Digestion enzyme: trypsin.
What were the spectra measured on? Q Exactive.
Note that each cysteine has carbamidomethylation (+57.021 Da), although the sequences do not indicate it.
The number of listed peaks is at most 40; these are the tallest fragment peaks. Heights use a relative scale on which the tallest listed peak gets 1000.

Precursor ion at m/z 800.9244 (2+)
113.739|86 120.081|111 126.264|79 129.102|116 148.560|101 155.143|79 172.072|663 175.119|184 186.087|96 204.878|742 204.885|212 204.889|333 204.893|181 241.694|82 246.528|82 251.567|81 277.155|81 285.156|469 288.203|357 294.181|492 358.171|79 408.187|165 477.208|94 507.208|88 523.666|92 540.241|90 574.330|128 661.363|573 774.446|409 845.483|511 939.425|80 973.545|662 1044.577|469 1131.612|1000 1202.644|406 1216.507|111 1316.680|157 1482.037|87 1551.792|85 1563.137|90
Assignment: NGLNASAQAISGTGALR, 0.99
Mods: none
Elemental formula: C65H113N23O24
Precursor mass error: +0.9 ppm
Intensity explained: 62%
Precursor neutral mass: 1599.834 Da
Fragment annotation:
113.739|86(?) 120.081|111(?) 126.264|79(?) 129.102|116(?) 148.560|101(?) 155.143|79(?) 172.072|663(b2) 175.119|184(y1) 186.087|96(int. NA) 204.878|742(?) 204.885|212(?) 204.889|333(?) 204.893|181(?) 241.694|82(?) 246.528|82(?) 251.567|81(?) 277.155|81(?) 285.156|469(b3) 288.203|357(y2) 294.181|492(?) 358.171|79(int. ASAQ) 408.187|165(?) 477.208|94(?) 507.208|88(?) 523.666|92(?) 540.241|90(b6-NH3) 574.330|128(y6) 661.363|573(y7) 774.446|409(y8) 845.483|511(y9) 939.425|80(?) 973.545|662(y10) 1044.577|469(y11) 1131.612|1000(y12) 1202.644|406(y13) 1216.507|111(?) 1316.680|157(y14) 1482.037|87(?) 1551.792|85(?) 1563.137|90(?)